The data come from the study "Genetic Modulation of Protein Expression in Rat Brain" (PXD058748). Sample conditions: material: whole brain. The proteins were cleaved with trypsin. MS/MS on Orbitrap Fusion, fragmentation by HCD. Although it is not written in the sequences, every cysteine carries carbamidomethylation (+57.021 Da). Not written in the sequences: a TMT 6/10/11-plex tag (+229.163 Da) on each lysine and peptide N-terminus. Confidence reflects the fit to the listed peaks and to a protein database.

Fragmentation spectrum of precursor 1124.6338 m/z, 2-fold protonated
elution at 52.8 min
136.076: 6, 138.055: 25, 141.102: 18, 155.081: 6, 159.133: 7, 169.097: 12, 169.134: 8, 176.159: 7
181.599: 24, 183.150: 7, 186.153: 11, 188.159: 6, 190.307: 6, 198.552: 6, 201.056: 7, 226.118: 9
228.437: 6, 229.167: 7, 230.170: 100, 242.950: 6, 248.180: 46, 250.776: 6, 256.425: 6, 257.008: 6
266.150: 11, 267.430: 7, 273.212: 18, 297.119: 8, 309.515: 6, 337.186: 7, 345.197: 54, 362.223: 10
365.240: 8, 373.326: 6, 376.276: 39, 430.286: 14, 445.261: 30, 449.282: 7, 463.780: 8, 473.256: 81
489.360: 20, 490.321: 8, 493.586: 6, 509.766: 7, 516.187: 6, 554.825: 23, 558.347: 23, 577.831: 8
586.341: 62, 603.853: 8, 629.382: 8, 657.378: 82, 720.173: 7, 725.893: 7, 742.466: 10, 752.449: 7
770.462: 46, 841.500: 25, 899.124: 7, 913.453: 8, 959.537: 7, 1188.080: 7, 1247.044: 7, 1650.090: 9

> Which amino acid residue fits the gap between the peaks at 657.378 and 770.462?
Delta = 113.084; match: leucine or isoleucine (L/I) (residue mass 113.084).

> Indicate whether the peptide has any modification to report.
Yes. Mods: oxidation on M14.

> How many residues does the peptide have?
17 residues long.

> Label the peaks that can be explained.
y1	376.276
y2	489.360
b1	345.197
b2	473.256
b3	586.341
b4	657.378
b5	770.462
b6	841.500
y7-CH4SO	959.537
b5-H2O	752.449
a2	445.261
a3	558.347
a4	629.382
a5	742.466
cleaved tag	230.170

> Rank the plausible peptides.
DQLALAIGTLGENM(+15.99)SLK, probability 99%

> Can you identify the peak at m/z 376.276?
The ion at m/z 376.276 is y1, corresponding to the last residue (K), charge 1+.

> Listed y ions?
y1 and y2.

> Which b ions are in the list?
b1, b2, b3, b4, b5 and b6.